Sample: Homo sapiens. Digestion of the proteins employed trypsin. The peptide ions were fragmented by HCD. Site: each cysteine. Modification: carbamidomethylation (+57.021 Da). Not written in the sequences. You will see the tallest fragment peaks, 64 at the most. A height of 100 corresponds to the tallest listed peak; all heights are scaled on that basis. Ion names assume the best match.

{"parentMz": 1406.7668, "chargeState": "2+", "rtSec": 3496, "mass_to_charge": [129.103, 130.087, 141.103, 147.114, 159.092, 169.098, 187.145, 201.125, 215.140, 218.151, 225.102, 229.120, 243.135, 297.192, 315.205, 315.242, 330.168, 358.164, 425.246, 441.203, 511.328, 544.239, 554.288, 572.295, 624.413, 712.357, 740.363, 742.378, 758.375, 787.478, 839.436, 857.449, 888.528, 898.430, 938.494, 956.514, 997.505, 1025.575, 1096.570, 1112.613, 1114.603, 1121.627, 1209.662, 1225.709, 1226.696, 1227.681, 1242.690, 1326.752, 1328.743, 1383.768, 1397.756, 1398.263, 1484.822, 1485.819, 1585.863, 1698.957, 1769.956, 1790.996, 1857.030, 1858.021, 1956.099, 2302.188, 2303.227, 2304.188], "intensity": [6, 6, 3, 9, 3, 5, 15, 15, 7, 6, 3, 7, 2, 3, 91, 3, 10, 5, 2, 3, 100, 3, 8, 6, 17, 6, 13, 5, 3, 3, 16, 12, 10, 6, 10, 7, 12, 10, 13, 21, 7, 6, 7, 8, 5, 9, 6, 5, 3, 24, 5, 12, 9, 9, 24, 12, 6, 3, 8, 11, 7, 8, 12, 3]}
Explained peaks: 511.328 = y5, 315.205 = y3, 1383.768 = y13, 1585.863 = y15, 1112.613 = y10, 624.413 = y6, 839.436 = b7-H2O, 187.145 = a2, 201.125 = y2-NH3, 1096.570 = b10-H2O, 740.363 = b6-H2O, 857.449 = b7, 1398.263 = precursor-NH3++, 1698.957 = y16, 1858.021 = y18 isotope, 1025.575 = y9, 888.528 = y8, 938.494 = b8-H2O, 330.168 = b3, 1485.819 = y14 isotope, 1484.822 = y14, 147.114 = y1, 1227.681 = b11, 1225.709 = y11, 554.288 = b5-H2O, 1857.030 = y18, 2302.188 = b21, 956.514 = b8, 1209.662 = b11-H2O, 1956.099 = y19, 1114.603 = b10, 215.140 = b2, 229.120 = internal-ID, 218.151 = y2, 129.103 = y1-H2O, 1769.956 = b17-H2O, 130.087 = y1-NH3, 572.295 = b5, 1326.752 = y12, 358.164 = internal-DLE, 169.098 = internal-PA, 1397.756 = precursor-H2O++, 758.375 = b6, 159.092 = imm W, 141.103 = internal-PA-CO, 225.102 = internal-SH, 297.192 = y3-H2O, 787.478 = y7, 243.135 = internal-LE, 425.246 = b4-H2O
Possible identities:
1) TIDLEWVVSAITTGTISHTYIPVPAK 99%
Modifications: none
Error: +4.7 ppm
Matched intensity: 89%
Bonds covered: 21 of 25
Protein's organism: Homo sapiens
Neutral mass: 2811.519 Da